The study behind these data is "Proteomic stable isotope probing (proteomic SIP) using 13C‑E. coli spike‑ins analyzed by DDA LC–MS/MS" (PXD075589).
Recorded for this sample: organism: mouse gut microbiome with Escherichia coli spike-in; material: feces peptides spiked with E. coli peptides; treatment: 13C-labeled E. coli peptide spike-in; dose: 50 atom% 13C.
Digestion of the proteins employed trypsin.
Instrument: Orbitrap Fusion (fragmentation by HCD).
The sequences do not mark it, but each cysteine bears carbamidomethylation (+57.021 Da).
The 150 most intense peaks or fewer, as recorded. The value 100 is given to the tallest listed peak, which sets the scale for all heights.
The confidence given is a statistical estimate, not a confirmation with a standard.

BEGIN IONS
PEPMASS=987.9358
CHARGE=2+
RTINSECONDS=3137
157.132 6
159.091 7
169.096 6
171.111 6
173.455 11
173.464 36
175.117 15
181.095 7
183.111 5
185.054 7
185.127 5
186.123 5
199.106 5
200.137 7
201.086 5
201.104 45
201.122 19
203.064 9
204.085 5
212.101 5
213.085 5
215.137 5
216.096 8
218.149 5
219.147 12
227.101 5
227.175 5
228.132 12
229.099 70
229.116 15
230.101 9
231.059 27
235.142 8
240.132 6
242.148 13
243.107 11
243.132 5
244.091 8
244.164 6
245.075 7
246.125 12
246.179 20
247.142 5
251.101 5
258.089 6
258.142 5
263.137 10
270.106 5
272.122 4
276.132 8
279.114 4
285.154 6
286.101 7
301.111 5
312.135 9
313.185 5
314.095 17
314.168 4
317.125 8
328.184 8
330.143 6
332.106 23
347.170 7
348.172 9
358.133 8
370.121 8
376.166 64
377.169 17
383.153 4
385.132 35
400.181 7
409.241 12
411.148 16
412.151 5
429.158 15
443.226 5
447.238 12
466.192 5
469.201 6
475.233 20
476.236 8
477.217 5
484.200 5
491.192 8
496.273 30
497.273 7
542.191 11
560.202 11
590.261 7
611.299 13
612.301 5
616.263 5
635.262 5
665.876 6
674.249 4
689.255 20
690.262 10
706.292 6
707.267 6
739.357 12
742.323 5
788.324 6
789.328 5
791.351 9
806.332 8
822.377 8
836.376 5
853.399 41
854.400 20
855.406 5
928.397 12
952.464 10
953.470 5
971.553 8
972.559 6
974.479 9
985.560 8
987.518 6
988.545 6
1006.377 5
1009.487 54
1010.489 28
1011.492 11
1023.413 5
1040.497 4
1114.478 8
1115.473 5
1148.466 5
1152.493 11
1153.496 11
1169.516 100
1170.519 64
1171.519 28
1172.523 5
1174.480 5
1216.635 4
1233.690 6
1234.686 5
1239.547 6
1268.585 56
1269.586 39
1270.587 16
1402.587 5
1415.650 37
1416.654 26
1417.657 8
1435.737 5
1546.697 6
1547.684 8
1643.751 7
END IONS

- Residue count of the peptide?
  Length: 17 residues.

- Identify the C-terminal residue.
  Lysine, K.

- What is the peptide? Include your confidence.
  DDTPMFVCGVNQDSYVK - 99%

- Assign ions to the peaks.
  171.111: int(TP-CO) | 181.095: int(TP-H2O) | 199.106: int(TP) | 201.104: int(PM-CO) | 203.064: a2 | 216.096: int(QD-CO) | 219.147: int(FV-CO) | 229.099: int(PM) | 230.101: int(PM)+i | 231.059: b2 | 235.142: int(YV-CO) | 243.107: int(NQ) | 244.091: int(QD) | 246.179: y2 | 247.142: int(FV) | 251.101: int(SY) | 263.137: int(YV) | 279.114: int(MF) | 312.135: int(TPM-H2O) | 314.095: b3-H2O | 317.125: int(VCG) | 330.143: int(TPM) | 332.106: b3 | 358.133: int(NQD) | 376.166: int(PMF) | 377.169: int(PMF)+i | 409.241: y3 | 411.148: b4-H2O | 412.151: b4-H2O+i | 429.158: b4 | 475.233: int(PMFV) | 476.236: int(PMFV)+i | 477.217: int(TPMF) | 496.273: y4 | 497.273: y4+i | 542.191: b5-H2O | 560.202: b5 | 611.299: y5 | 612.301: y5+i | 635.262: int(PMFVC) | 689.255: b6-H2O | 690.262: b6-H2O+i | 707.267: b6 | 739.357: y6 | 788.324: b7-H2O | 789.328: b7-H2O+i | 806.332: b7 | 822.377: y14²⁺ | 836.376: y7-NH3 | 853.399: y7 | 854.400: y7+i | 855.406: y7+2i | 952.464: y8 | 953.470: y8+i | 1009.487: y9 | 1010.489: y9+i | 1011.492: y9+2i | 1152.493: y10-NH3 | 1153.496: y10-NH3+i | 1169.516: y10 | 1170.519: y10+i | 1171.519: y10+2i | 1172.523: y10+3i | 1268.585: y11 | 1269.586: y11+i | 1270.587: y11+2i | 1415.650: y12 | 1416.654: y12+i | 1417.657: y12+2i | 1546.697: y13 | 1643.751: y14

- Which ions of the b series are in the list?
  b2, b3, b4, b5, b6 and b7.

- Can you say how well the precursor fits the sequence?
  Theoretical m/z = 987.9322, thus error = +3.6 ppm.

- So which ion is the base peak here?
  m/z 1169.516 is assigned as y10, that is, the last 10 residues (CGVNQDSYVK), charge 1+.

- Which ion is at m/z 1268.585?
  m/z 1268.585, ion y11, the last 11 residues (VCGVNQDSYVK), charge 1+.